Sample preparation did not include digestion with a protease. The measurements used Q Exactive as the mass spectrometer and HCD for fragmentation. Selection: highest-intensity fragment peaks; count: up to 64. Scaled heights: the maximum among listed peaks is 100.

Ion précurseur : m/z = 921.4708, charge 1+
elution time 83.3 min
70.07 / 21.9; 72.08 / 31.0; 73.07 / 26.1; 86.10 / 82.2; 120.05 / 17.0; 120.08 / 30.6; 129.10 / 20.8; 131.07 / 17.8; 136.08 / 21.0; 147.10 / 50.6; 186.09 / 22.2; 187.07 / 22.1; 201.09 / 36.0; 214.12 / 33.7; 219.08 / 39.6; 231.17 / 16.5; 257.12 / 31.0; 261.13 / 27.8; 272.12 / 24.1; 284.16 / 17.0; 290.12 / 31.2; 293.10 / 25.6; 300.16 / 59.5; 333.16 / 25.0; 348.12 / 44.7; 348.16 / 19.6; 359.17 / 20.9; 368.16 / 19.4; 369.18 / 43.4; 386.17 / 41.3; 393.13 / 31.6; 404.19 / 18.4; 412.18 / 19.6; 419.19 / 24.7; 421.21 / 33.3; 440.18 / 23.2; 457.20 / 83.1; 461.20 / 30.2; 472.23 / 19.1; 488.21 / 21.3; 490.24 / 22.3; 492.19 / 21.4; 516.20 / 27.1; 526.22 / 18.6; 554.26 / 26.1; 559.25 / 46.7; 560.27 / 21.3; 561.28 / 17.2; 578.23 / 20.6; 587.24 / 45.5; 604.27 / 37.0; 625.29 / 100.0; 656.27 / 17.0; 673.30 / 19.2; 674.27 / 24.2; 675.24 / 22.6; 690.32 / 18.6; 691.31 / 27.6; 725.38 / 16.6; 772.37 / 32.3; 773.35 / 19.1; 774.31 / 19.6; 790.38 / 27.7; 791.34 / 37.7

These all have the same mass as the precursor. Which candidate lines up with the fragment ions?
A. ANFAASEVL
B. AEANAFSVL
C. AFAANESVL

B
Tally of matched b and y ions: 6 for A, 8 for B and 5 for C.

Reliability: high, 99%
Peak labels: 231.17 y2, 201.09 b2, 272.12 b3, 386.17 b4, 457.20 b5, 604.27 b6, 691.31 b7, 790.38 b8, 368.16 b4-H2O, 440.18 b5-NH3, 587.24 b6-NH3, 673.30 b7-H2O, 674.27 b7-NH3, 772.37 b8-H2O, 773.35 b8-NH3, 257.12 internal-ANA, 333.16 internal-NAF, 404.19 internal-ANAF, 72.08 Imm-V, 86.10 Imm-L/I, 120.08 Imm-F